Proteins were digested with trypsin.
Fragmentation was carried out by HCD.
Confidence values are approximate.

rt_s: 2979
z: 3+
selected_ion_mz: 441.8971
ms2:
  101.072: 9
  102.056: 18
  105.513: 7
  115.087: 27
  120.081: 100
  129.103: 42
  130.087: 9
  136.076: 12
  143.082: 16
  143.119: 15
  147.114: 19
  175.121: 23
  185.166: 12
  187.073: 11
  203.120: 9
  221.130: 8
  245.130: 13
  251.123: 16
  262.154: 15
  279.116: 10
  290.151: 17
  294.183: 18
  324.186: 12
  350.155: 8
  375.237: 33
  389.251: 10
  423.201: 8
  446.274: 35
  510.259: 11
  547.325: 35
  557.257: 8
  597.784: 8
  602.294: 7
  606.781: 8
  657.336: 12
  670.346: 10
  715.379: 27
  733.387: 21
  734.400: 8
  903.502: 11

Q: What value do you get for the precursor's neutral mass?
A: By the relation M = (m/z − 1.00728) × 3, M is 1322.669 Da.

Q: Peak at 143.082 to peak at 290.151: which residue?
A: The match is phenylalanine (F): gap 147.069, residue mass 147.068.

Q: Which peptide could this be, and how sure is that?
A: AAFMAVGETALSR (99%)

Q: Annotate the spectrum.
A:
mz,ion
102.056,Imm-E
115.087,a2
120.081,Imm-F
143.082,b2
175.121,y1
187.073,GE internal
245.130,y2-17
251.123,FM-28 internal
262.154,y2
279.116,FM internal
290.151,b3
350.155,AFM internal
375.237,y3
446.274,y4
547.325,y5
715.379,y7-18
733.387,y7
903.502,y9

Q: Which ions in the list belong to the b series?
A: b2 and b3.

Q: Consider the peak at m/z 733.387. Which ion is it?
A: The ion at m/z 733.387 is y7, corresponding to the last 7 residues (GETALSR), charge 1+.

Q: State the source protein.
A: Sideroflexin FSF1 (FSF1, Q12029), residues 226 to 238.